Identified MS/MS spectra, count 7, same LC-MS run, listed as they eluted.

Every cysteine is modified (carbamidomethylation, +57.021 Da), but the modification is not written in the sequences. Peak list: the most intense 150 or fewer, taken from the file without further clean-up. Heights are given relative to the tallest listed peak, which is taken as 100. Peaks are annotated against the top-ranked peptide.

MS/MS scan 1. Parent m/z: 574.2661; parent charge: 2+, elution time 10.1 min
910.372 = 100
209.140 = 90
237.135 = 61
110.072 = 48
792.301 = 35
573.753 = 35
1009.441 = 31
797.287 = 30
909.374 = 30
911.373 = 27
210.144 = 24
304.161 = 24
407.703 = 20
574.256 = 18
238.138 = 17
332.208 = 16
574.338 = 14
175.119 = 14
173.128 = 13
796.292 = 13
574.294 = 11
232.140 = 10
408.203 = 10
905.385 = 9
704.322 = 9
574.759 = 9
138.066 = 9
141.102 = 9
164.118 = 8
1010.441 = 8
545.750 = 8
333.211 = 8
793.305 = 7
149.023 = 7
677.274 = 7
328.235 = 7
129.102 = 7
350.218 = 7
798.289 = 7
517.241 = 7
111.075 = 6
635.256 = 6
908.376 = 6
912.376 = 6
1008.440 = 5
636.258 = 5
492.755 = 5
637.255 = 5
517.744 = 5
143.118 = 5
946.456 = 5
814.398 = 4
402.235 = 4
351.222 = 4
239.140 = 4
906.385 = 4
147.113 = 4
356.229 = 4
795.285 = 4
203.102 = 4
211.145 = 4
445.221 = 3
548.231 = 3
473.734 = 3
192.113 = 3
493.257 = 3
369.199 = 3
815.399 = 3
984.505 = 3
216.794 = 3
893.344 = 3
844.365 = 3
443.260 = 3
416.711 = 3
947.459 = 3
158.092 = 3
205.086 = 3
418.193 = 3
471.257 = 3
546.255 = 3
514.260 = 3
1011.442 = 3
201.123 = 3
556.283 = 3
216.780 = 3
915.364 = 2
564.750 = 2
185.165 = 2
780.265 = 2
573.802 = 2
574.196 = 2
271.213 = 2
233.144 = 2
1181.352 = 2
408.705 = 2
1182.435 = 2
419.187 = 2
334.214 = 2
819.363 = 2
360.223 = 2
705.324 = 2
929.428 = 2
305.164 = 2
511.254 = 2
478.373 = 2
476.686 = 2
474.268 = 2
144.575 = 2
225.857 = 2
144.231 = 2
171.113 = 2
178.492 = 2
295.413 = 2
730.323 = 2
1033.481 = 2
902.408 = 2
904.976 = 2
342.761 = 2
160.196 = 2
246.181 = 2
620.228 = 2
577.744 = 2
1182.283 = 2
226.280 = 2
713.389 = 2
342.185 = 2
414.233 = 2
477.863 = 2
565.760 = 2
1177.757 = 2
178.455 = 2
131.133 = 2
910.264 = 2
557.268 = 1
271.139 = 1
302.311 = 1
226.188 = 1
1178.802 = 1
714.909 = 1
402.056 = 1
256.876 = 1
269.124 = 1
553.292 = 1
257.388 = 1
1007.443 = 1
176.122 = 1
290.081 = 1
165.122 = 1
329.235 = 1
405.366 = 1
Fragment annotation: y1-NH3 = 158.092, y1 = 175.119, y1+i = 176.122, y2 = 304.161, y2+i = 305.164, a2 = 328.235, a2+i = 329.235, b2 = 356.229, y3 = 419.187, a3 = 443.260, b3 = 471.257, y4 = 548.231, y5 = 677.274, y6 = 792.301, y6+i = 793.305, b6 = 844.365, y7 = 905.385, y7+i = 906.385
Interpretation: K(+114.04)LDEEDER
Confidence: probable, 90%
Lower-ranked matches: none
Cleavages seen: 7 of 7
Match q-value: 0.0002
Apparently also in the isolation window: HVICGGCEGR, 2+, precursor 572.75. Ions: y2 = 232.140, b2 = 237.135, b3 = 350.218, y6 = 635.256, y7 = 795.285, y8 = 908.376, y9 = 1007.443

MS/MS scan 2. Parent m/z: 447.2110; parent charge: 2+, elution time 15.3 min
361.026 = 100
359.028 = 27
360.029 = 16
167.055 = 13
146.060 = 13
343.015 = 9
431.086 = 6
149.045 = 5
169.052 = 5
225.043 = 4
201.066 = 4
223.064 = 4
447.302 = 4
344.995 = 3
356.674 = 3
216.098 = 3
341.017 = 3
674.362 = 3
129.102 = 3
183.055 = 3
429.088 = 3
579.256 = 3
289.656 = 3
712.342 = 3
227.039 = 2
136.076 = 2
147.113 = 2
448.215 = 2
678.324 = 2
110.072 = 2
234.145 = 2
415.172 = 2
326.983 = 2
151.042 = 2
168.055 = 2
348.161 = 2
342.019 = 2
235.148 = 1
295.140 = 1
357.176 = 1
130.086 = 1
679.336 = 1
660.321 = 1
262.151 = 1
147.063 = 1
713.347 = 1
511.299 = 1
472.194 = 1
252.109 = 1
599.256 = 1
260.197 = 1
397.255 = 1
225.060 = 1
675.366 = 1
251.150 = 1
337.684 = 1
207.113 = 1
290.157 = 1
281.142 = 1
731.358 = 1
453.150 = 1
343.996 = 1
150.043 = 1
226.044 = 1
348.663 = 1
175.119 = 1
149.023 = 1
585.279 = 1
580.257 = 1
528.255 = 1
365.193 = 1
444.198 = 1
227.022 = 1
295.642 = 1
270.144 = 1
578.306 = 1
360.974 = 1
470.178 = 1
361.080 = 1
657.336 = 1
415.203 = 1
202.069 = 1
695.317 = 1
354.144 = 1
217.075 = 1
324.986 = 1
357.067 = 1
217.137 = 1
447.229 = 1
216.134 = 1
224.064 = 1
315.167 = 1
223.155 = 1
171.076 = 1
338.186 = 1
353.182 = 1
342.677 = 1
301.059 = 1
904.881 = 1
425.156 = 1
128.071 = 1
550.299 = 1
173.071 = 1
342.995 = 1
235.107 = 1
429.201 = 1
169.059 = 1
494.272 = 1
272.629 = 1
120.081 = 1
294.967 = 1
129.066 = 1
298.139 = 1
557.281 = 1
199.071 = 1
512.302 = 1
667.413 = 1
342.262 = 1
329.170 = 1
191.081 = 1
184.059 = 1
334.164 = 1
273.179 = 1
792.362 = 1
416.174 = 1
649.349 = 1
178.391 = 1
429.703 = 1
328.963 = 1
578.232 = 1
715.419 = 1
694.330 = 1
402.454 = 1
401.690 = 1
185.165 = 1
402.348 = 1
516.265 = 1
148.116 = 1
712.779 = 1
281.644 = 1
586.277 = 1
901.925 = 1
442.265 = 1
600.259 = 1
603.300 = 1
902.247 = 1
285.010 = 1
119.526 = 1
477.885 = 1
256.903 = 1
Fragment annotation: y1 = 175.119, b2-NH3 = 199.071, b2 = 216.098, y2 = 262.151, b3-NH3 = 298.139, b3 = 315.167, y5 = 579.256, y5+i = 580.257, y6-H2O = 660.321, y6 = 678.324, y7 = 792.362
Interpretation: TNVMGESR
Confidence: probable, 90%
Lower-ranked matches: none
Cleavages seen: 5 of 7
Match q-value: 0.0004

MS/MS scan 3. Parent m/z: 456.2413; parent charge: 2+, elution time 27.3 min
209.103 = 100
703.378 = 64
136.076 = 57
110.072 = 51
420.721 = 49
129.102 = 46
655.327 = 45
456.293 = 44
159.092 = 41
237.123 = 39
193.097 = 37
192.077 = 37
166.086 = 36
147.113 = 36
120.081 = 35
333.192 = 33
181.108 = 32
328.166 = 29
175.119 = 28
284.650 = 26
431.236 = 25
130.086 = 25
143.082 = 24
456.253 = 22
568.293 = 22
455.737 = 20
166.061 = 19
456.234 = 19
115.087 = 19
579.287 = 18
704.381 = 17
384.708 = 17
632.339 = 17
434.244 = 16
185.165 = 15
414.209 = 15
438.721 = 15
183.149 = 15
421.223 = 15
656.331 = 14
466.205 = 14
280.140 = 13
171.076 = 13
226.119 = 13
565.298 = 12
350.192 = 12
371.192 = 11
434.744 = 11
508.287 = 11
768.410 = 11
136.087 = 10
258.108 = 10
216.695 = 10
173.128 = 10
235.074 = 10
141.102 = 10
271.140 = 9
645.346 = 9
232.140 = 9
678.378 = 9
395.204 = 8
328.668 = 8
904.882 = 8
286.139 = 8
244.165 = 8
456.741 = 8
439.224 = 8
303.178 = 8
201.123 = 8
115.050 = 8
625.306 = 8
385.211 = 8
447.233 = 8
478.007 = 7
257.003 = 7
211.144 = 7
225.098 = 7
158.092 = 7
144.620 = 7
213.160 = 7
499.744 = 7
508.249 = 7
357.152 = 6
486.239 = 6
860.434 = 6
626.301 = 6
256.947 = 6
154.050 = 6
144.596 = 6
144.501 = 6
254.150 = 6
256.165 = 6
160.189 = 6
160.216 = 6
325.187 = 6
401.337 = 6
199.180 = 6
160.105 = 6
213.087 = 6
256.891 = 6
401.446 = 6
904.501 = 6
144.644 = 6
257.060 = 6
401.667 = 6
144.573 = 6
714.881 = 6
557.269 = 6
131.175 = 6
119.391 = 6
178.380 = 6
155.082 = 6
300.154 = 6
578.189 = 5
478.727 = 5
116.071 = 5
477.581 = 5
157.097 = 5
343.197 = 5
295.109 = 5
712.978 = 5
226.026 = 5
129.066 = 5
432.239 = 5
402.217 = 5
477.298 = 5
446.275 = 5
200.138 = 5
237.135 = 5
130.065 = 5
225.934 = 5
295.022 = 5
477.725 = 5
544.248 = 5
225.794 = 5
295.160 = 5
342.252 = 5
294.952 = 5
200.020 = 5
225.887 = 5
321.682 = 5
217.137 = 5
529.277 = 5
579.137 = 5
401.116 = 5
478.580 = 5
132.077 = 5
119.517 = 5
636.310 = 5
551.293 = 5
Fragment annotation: H immonium = 110.072, y1-H2O = 129.102, y1-NH3 = 130.086, y1 = 147.113, W immonium = 159.092, a2 = 181.108, b2 = 209.103, int(AGE) = 258.108, b3 = 280.140, int(GEL) = 300.154, y2 = 333.192, int(AGEL) = 371.192, y7²⁺ = 420.721, y7²⁺+i = 421.223, y3 = 446.275, prec-H2O²⁺ = 447.233, b5 = 466.205, a6 = 551.293, b6 = 579.287, y5 = 632.339, y6 = 703.378, y6+i = 704.381
Interpretation: AHAGELWK
Confidence: confident, 99%
Lower-ranked matches: none
Cleavages seen: 6 of 7
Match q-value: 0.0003

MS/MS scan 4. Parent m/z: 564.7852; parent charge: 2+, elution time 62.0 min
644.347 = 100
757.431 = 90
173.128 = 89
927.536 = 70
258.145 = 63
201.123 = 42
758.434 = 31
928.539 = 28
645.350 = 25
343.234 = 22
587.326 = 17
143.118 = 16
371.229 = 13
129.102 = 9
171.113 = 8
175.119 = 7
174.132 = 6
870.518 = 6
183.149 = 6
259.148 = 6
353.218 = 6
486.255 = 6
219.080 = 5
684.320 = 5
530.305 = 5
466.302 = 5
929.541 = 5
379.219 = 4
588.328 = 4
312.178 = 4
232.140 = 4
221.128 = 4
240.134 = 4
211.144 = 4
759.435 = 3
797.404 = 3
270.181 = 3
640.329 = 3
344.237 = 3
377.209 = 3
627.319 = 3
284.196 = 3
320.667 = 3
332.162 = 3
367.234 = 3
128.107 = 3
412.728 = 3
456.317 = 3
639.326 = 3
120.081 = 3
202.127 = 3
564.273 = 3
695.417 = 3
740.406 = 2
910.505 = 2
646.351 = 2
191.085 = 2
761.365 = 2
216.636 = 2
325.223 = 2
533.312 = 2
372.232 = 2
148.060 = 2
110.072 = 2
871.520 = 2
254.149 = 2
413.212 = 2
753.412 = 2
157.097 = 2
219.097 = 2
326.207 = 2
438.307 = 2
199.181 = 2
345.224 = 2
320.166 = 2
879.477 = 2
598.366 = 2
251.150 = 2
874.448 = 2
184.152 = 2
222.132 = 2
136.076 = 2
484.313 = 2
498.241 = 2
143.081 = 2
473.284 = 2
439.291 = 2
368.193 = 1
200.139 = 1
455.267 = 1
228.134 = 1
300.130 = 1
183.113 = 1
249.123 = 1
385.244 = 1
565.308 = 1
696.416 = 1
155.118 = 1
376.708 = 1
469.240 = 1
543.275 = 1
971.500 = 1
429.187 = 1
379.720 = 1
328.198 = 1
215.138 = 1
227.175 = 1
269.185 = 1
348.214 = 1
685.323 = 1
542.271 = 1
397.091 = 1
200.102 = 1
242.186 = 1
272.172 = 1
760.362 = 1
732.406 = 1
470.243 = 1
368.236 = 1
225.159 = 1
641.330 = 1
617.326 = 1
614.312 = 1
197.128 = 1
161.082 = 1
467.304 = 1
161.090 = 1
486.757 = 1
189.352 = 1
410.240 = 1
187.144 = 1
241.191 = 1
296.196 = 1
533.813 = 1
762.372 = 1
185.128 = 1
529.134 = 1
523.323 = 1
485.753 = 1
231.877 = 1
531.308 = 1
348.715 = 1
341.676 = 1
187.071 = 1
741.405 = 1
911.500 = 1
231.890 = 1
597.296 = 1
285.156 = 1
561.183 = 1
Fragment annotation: H immonium = 110.072, y1 = 175.119, a2 = 191.085, b2 = 219.080, y2 = 312.178, b3 = 332.162, y4 = 498.241, y5 = 684.320, y5+i = 685.323, y6 = 797.404
Interpretation: SMILWADHR
Confidence: probable, 90%
Lower-ranked matches: none
Cleavages seen: 6 of 8
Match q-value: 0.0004

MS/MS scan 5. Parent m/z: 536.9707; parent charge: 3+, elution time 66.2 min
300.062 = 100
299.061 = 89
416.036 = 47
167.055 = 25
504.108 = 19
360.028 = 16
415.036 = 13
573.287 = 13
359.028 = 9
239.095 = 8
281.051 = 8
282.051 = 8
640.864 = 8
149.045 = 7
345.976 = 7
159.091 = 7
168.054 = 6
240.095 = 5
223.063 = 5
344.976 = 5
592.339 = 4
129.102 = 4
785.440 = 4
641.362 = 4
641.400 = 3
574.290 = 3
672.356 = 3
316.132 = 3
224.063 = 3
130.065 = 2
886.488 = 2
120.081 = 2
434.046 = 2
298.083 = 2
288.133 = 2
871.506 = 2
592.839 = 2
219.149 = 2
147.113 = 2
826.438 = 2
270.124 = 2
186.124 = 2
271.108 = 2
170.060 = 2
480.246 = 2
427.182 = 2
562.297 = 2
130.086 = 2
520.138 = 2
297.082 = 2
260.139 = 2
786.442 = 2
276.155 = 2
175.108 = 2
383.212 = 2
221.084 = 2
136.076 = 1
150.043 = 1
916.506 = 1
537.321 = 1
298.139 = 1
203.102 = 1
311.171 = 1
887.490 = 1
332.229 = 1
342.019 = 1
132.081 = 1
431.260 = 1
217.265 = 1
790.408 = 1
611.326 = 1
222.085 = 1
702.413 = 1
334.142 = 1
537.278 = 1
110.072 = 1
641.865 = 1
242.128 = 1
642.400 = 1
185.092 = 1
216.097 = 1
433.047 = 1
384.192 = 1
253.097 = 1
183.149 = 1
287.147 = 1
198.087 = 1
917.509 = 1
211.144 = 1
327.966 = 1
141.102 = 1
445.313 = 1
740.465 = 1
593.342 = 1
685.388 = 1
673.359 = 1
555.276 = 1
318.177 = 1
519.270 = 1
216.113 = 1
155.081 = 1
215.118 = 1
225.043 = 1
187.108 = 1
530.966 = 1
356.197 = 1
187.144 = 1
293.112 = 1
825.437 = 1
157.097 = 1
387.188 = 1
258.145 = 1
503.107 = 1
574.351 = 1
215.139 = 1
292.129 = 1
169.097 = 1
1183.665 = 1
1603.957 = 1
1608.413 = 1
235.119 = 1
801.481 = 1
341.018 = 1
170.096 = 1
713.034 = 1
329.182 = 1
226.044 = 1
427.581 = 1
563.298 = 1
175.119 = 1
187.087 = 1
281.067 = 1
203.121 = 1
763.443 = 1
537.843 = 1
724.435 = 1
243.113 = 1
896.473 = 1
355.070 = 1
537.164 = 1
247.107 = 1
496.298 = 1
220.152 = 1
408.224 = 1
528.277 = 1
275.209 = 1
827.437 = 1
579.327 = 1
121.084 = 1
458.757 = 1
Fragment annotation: y1-H2O = 129.102, y1-NH3 = 130.086, y1 = 147.113, b2-H2O = 198.087, b2 = 216.097, y2 = 275.209, b3-H2O = 311.171, b3 = 329.182, y3 = 332.229, b4-H2O = 408.224, y12³⁺ = 427.581, y4 = 445.313, y8²⁺ = 458.757, prec-H2O³⁺ = 530.966, b6-H2O = 562.297, b6-H2O+i = 563.298, y5 = 574.351, y11²⁺ = 592.339, y11²⁺+i = 592.839, y11²⁺+2i = 593.342, y12²⁺ = 640.864, y12²⁺+i = 641.362, y12²⁺+2i = 641.865, y6-NH3 = 685.388, y6 = 702.413, b8-H2O = 790.408, y7 = 801.481, y8 = 916.506, y8+i = 917.509, y11 = 1183.665
Interpretation: QSLPPGLDVQEIGKK
Confidence: probable, 90%
Lower-ranked matches: none
Cleavages seen: 11 of 14
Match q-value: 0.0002

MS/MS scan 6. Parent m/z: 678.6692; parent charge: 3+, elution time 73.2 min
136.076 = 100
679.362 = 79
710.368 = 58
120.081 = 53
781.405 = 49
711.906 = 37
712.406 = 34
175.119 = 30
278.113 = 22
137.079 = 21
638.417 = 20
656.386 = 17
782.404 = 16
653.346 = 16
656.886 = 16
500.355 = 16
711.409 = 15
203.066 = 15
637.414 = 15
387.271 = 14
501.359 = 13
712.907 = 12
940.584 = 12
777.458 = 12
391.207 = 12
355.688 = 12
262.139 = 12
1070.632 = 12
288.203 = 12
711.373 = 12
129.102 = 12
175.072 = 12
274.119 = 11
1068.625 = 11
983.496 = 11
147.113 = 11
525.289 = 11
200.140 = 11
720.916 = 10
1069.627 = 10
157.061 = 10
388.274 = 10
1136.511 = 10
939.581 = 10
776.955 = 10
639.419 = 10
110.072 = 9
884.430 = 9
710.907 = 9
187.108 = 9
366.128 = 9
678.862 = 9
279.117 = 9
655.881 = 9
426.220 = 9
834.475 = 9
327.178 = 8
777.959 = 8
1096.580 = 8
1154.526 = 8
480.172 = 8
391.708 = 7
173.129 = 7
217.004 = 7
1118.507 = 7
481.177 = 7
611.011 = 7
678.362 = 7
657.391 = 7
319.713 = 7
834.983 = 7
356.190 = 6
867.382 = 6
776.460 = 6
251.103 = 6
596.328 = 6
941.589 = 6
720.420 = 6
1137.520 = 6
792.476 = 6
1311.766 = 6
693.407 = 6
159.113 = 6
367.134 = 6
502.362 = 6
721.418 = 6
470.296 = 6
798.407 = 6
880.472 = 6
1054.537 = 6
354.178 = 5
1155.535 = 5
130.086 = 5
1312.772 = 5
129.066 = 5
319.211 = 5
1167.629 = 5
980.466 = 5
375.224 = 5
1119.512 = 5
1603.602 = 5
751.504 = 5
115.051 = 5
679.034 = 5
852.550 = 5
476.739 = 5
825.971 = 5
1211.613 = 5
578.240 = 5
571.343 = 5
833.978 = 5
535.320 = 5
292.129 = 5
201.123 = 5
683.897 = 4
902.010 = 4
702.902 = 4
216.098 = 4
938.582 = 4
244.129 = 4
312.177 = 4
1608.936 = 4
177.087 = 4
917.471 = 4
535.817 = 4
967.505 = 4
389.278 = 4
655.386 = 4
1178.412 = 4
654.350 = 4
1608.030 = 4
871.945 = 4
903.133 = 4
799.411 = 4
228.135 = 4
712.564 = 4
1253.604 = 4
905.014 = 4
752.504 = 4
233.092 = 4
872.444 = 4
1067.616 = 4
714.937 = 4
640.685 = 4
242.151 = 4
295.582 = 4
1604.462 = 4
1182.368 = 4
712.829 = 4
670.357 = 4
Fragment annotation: H immonium = 110.072, int(GG) = 115.051, F immonium = 120.081, int(AG) = 129.066, Y immonium = 136.076, Y immonium+i = 137.079, int(SS-H2O) = 157.061, int(SV-CO) = 159.113, int(LS-CO) = 173.129, int(SS) = 175.072, y1 = 175.119, int(SV) = 187.108, int(LS) = 201.123, int(VAG) = 228.135, b3-H2O = 274.119, b3 = 292.129, y2 = 312.177, y6²⁺ = 327.178, y7²⁺ = 355.688, y7²⁺+i = 356.190, y8²⁺ = 391.207, y8²⁺+i = 391.708, y3 = 426.220, y4 = 525.289, y5 = 596.328, y6 = 653.346, y6+i = 654.350, y7 = 710.368, y7+i = 711.373, y8 = 781.405, y8+i = 782.404, y16²⁺ = 798.407, b8 = 867.382, y17²⁺ = 871.945, y17²⁺+i = 872.444, y9 = 880.472, y10 = 967.505, b9 = 980.466, y11 = 1054.537, b11-H2O = 1136.511, b11-H2O+i = 1137.520, b11 = 1154.526, b11+i = 1155.535, y12 = 1167.629, b12 = 1253.604
Interpretation: GSFFYGHALSSVAGGAVNHR
Confidence: confident, 99%
Lower-ranked matches: none
Cleavages seen: 14 of 19
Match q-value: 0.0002

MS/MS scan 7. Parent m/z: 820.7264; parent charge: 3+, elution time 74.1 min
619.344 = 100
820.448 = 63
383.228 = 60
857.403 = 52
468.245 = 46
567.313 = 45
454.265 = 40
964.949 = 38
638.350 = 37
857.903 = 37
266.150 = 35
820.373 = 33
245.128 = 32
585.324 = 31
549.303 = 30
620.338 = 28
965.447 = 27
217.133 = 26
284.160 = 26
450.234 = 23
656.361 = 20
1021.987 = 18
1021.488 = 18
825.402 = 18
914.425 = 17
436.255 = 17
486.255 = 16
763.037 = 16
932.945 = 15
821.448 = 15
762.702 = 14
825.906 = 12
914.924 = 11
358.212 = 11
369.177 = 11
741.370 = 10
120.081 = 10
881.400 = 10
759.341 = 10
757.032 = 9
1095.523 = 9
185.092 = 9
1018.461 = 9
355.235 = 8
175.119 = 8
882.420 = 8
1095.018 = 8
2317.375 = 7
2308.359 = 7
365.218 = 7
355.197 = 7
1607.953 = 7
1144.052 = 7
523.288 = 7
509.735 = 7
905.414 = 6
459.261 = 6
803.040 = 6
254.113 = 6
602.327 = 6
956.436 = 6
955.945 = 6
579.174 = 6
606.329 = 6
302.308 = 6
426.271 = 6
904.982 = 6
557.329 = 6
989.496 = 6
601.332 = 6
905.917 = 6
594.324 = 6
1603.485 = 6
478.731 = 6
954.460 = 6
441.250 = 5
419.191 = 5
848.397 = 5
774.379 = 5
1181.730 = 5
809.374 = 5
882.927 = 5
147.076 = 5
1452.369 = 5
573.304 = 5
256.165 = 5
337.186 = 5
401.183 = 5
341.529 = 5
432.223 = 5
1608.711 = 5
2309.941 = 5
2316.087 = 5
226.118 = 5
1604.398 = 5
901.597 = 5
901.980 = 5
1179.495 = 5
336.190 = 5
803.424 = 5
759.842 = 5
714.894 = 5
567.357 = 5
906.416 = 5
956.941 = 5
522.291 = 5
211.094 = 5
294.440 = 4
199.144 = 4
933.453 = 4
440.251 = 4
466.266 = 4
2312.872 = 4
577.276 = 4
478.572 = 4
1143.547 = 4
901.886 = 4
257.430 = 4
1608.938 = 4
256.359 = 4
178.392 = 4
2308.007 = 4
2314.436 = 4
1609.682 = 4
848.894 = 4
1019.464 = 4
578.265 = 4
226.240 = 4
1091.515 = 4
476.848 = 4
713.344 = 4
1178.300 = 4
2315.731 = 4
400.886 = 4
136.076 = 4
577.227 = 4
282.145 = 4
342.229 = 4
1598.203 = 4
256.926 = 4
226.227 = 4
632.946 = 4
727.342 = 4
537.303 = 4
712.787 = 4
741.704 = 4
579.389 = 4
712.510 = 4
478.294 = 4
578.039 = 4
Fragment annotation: F immonium = 120.081, a2 = 147.076, y1 = 175.119, b3-H2O = 254.113, b4-H2O = 401.183, b4 = 419.191, y8²⁺ = 509.735, y9²⁺ = 578.265, y5-CH4SO = 601.332, b13-NH3²⁺ = 713.344, y12-CH4SO²⁺ = 727.342, y12²⁺ = 759.341, y12²⁺+i = 759.842, y19³⁺ = 762.702, y19³⁺+i = 763.037, y14-CH4SO²⁺ = 825.402, y14-CH4SO²⁺+i = 825.906, y14-H2O²⁺ = 848.397, y14-H2O²⁺+i = 848.894, y14²⁺ = 857.403, y14²⁺+i = 857.903, y7 = 881.400, y15-CH4SO²⁺ = 882.420, y15-CH4SO²⁺+i = 882.927, y15-H2O²⁺ = 905.414, y15-H2O²⁺+i = 905.917, y15-H2O²⁺+2i = 906.416, y15²⁺ = 914.425, y15²⁺+i = 914.924, y16-CH4SO²⁺ = 932.945, y16-CH4SO²⁺+i = 933.453, y8-CH4SO = 954.460, y16-H2O²⁺ = 955.945, y16²⁺ = 964.949, y16²⁺+i = 965.447, y17-CH4SO²⁺ = 989.496, y8 = 1018.461, y8+i = 1019.464, y17²⁺ = 1021.488, y17²⁺+i = 1021.987, y9-CH4SO = 1091.515, y18²⁺ = 1095.018, y18²⁺+i = 1095.523
Interpretation: SSPFLTNPVFNTHHSETEM(+15.99)LR
Confidence: probable, 90%
Lower-ranked matches: none
Cleavages seen: 11 of 20
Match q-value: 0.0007

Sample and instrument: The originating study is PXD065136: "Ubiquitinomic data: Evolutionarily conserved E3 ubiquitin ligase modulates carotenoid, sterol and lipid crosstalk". This one is from Phaffia rhodozyma. Experimental condition: strain: CBS 6938; genotype: wild type; material: cells; time: 12 h culture; extract: K-ε-GG ubiquitin remnant peptide enrichment. Digestion of the proteins employed trypsin. Instrument: Q Exactive HF-X; fragmentation: HCD.